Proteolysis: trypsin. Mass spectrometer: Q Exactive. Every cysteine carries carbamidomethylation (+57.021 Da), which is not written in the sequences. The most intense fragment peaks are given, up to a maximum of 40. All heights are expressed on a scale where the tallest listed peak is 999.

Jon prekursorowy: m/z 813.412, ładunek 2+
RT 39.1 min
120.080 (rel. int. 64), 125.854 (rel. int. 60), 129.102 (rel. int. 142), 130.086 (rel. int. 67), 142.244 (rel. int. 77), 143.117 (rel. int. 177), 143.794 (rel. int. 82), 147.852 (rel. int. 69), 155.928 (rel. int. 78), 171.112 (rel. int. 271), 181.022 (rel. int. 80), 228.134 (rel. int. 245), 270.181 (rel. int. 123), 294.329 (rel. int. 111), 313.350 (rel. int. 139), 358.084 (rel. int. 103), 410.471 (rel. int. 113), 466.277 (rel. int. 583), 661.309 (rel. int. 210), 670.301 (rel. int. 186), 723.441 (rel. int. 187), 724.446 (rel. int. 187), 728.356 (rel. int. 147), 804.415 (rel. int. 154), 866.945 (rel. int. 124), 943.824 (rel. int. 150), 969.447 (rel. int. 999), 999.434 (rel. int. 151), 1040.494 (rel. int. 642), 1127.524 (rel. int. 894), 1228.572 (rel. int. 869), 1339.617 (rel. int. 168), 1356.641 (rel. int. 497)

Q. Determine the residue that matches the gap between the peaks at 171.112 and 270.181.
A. With a residue mass of 99.068, valine (V) matches the gap of 99.069.

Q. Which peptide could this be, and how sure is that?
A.
  GIVQTSAGTTEDYRK (prob. 0.99)

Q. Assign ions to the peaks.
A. 129.10: y1-H2O+, 130.09: y1-NH3+, 143.12: a2+, 171.11: b2+, 228.13: internal VQ, 270.18: b3+, 466.28: y3+, 670.30: y12-NH3++, 728.36: y13++, 804.42: precursor-H2O++, 969.45: y8+, 1040.49: y9+, 1127.52: y10+, 1228.57: y11+, 1339.62: y12-NH3+, 1356.64: y12+